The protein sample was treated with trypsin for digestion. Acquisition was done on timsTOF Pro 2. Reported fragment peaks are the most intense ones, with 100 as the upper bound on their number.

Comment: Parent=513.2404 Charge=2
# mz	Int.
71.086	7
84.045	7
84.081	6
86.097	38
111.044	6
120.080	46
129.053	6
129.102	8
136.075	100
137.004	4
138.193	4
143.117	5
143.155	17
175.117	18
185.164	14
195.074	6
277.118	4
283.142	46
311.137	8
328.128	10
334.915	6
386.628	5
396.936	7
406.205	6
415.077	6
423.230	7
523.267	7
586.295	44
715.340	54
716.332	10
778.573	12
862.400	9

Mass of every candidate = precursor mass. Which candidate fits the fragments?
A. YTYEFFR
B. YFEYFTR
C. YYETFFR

B, namely YFEYFTR. Matching the b and y ions to the spectrum gives 2 for A, 6 for B and 2 for C.

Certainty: almost certain, 98%
Peaks accounted for: {"84.05": "imm(E-H2O)", "120.08": "imm(F)", "136.08": "imm(Y)", "175.12": "y1", "277.12": "internal-FE", "283.14": "a2", "311.14": "b2", "406.21": "y3-NH3", "423.23": "y3", "586.30": "y4", "715.34": "y5", "862.40": "y6"}